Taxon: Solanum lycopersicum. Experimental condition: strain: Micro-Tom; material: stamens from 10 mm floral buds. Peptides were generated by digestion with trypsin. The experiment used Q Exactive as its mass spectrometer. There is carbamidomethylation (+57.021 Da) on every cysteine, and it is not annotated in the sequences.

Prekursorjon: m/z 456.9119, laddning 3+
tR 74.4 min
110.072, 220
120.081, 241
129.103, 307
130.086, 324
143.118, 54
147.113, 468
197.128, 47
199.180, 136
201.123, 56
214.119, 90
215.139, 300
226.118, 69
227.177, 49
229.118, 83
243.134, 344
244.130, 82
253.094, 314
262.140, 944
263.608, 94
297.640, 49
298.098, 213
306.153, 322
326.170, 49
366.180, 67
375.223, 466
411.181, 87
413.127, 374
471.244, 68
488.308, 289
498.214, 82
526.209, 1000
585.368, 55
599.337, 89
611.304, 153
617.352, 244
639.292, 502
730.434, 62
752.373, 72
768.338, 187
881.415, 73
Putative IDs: {"ICHDILEIIDK": "99%"}
PTMs: only the fixed ones
Formula: C60H101N15O19S
Calculated mass: 1367.7119 Da
From protein: 14-3-3 domain-containing protein (LOC101257398, A0A3Q7EAX2)
Precursor neutral mass: 1367.714 Da
Fragment matches:
147.113,y1
262.140,y2
375.223,y3
488.308,y4
617.352,y5
730.434,y6
411.181,b3
526.209,b4
263.608,b4^2
639.292,b5
752.373,b6
881.415,b7
129.103,y1-H2O
130.086,y1-NH3
244.130,y2-H2O
599.337,y5-H2O
498.214,a4
199.180,int(IL-CO)
201.123,int(DI-CO)
215.139,int(LE-CO)
227.177,int(IL)
229.118,int(DI)
243.134,int(LE)
253.094,int(HD)
298.098,int(CH)
366.180,int(HDI)
413.127,int(CHD)
471.244,int(DILE)
110.072,imm(H)